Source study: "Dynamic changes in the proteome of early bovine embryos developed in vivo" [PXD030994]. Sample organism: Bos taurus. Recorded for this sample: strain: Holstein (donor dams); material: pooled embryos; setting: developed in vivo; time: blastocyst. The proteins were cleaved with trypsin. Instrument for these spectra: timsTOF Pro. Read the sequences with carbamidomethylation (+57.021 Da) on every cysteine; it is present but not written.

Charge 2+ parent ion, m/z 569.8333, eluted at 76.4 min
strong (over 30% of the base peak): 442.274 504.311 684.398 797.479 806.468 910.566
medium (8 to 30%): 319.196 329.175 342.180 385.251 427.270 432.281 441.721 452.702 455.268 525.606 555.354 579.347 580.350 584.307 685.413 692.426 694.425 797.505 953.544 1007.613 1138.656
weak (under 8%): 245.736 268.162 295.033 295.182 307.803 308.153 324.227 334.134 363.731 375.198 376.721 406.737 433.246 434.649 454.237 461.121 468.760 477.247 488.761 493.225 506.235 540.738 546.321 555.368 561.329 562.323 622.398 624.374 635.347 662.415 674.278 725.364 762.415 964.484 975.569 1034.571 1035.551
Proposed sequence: MPLIELGPLR
Assignment confidence: 0.99
Theoretical neutral mass: 1137.6580 Da; Share of listed intensity explained: 49%; Bond coverage: 7 of 9; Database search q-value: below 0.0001; Species: Bos taurus; Order not shown by the fragments: P8-R10
Fragment matches:
385.251,y3
442.274,y4
555.354,y5
684.398,y6
797.479,y7
910.566,y8
1007.613,y9
504.311,y9++
342.180,b3
455.268,b4
584.307,b5
427.270,a4
1138.656,parent
268.162,internal-LGP
324.227,internal-PLI
Apparently also in the isolation window: DAFNIFLTAK, 2+, precursor 570.30. Ions: y3 319.196, b3 334.134, y4 432.281, y5 579.347, y6 692.426, y7 806.468, y8 953.544